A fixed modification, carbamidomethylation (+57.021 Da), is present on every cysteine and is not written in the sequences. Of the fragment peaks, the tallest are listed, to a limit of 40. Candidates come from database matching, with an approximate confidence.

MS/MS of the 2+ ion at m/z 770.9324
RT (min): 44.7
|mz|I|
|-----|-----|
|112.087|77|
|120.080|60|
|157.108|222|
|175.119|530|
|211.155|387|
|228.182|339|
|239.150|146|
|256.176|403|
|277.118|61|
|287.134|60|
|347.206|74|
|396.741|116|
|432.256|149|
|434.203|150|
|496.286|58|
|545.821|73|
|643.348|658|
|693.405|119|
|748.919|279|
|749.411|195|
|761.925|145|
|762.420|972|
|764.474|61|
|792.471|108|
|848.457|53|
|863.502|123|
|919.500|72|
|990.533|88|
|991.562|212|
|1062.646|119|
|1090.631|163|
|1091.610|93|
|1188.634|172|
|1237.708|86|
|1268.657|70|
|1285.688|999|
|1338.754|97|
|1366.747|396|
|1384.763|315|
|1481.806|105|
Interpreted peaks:
175.119,y1 +R
848.457,y7
919.500,y8 +A
990.533,y9 +A
1188.634,y11 +PT
1285.688,y12 +P
643.348,y12^2
1384.763,y13 +V
256.176,b2 +RV
693.405,b7
347.206,b7^2
792.471,b8 +V
396.741,b8^2
863.502,b9 +A
432.256,b9^2
991.562,b10 +Q
496.286,b10^2
1090.631,b11 +V
545.821,b11^2
1237.708,b12 +F
1366.747,b13 +E
157.108,y1-18
287.134,y2-17
434.203,y3-17
1268.657,y12-17
239.150,b2-17
228.182,a2
764.474,a8
1062.646,a11
1338.754,a13
761.925,precursor-18^2
762.420,precursor-17^2
277.118,internal-FE
112.087,immonium R-17
120.080,immonium F
Sequence: RVPPTAAVAQVFER
Reliability: confident, 99%
Mods: none
Formula: C69H113N21O19
Calculated mass: 1539.8522 Da
Intensity explained: 88%
Backbone bonds with an ion: 12 of 13
From protein: AT-rich interactive domain-containing protein 3B (ARID3B, Q8IVW6)
Location: 71-84
Measured neutral mass: 1539.850 Da

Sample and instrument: The sample was sourced from Homo sapiens. The method of fragmentation was HCD.